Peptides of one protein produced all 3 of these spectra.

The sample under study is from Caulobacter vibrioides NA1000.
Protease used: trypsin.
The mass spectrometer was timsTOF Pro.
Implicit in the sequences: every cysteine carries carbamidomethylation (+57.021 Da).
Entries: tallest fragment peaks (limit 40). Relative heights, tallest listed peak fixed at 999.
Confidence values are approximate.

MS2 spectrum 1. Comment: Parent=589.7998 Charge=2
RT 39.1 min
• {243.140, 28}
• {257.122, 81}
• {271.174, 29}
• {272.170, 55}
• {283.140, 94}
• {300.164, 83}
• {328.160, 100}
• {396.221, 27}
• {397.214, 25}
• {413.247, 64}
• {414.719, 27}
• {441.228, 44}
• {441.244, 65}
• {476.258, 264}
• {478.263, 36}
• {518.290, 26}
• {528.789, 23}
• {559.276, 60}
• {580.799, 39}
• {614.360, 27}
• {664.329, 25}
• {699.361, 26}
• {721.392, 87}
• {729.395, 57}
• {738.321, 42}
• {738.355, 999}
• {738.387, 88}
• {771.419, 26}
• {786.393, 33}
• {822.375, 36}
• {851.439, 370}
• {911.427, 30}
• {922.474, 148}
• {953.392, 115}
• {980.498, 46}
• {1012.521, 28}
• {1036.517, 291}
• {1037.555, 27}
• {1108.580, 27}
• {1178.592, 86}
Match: AAGGAIFDGFPR
Reliability: very strong
Next best: none
Ions assigned: {"738.355": "y6", "851.439": "y7", "1036.517": "y10", "476.258": "y4", "922.474": "y8", "328.160": "b5", "1178.592": "p", "300.164": "a5", "257.122": "b4", "441.244": "b6", "413.247": "a6", "272.170": "y2", "580.799": "p-H2O^2+"}

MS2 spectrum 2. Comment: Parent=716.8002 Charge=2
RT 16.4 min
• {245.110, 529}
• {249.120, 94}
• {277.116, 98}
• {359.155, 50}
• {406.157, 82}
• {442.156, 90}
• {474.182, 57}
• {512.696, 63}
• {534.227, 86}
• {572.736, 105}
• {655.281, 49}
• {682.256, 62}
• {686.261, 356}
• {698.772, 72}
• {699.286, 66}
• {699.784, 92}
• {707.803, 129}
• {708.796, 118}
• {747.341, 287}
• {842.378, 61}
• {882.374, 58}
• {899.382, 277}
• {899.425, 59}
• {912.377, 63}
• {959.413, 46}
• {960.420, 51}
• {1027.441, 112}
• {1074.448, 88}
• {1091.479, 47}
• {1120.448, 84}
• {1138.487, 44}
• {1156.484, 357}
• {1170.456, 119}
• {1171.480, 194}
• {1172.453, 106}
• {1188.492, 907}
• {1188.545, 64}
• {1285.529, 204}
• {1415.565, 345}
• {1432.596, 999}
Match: FEEQGRPDDNPE
Reliability: very strong
Next best: none
Ions assigned: {"1432.596": "p", "1188.492": "b10", "245.110": "y2", "1156.484": "y10", "686.261": "y6", "747.341": "b6", "899.382": "y8", "1285.529": "b11", "1171.480": "b10-NH3", "707.803": "p-H2O^2+", "1027.441": "y9", "277.116": "b2", "249.120": "a2", "442.156": "int. PDDN", "1074.448": "b9", "534.227": "b4", "406.157": "b3", "842.378": "y7", "474.182": "y4", "960.420": "b8 iso1", "359.155": "y3", "959.413": "b8", "1138.487": "y10-H2O"}

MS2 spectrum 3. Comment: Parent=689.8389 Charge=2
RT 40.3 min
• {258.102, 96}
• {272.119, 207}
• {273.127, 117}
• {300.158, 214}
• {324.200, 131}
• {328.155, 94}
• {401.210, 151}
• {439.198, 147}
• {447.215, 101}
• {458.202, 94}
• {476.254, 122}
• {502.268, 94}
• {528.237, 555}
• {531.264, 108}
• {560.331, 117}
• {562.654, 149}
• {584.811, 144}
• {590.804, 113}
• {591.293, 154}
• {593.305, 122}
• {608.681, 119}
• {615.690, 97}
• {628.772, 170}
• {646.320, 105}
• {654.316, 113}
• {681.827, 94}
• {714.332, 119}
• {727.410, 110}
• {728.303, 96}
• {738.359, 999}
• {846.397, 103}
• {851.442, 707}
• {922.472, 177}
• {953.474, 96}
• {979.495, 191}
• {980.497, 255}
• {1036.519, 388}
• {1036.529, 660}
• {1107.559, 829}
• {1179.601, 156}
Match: AEAAGGAIFDGFPR
Reliability: very strong
Next best: none
Ions assigned: {"738.359": "y6", "1107.559": "y11", "851.442": "y7", "528.237": "b7", "1036.519": "y10", "272.119": "b3", "979.495": "y9", "922.472": "y8", "591.293": "y5", "439.198": "b6-H2O", "476.254": "y4", "654.316": "y13^2+"}

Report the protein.
Adenylate kinase (adk, B8H4F5).

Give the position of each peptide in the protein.
AEAAGGAIFDGFPR (75-88), AAGGAIFDGFPR (77-88), FEEQGRPDDNPE (128-139).

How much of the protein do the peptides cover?
Covered residues: 26/191 (14%).